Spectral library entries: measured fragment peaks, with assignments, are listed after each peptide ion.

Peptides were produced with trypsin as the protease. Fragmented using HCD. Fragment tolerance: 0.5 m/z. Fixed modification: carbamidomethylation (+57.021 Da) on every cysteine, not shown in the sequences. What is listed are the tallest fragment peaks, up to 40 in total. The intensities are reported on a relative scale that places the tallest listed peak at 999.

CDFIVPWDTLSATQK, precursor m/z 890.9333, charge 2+
147.17 (128)[y1] 159.15 (139)[imm(W)] 185.16 (123) 199.22 (235)
210.02 (106) 217.19 (191) 227.19 (125) 230.08 (120)
233.20 (95) 245.19 (165) 258.18 (102)[y2-NH3 or b2-H2O] 261.18 (103)
276.12 (637)[b2] 284.18 (191) 302.27 (195) 315.31 (352)
375.19 (97) 376.27 (130)[y3] 395.24 (176)[a3] 399.21 (262)
403.33 (170) 423.22 (999)[b3] 424.22 (156)[b3+i] 431.26 (330)
500.40 (147) 508.30 (172)[a4] 534.37 (207)[y5] 536.26 (164)[b4]
578.36 (112) 635.36 (99)[b5] 661.47 (96) 748.56 (129)[y7]
854.55 (109) 876.55 (129) 1102.75 (503) 1103.76 (277)
1146.76 (518)[y10] 1147.72 (250)[y10+i] 1245.83 (113)[y11] 1350.93 (112)
How sure: near certain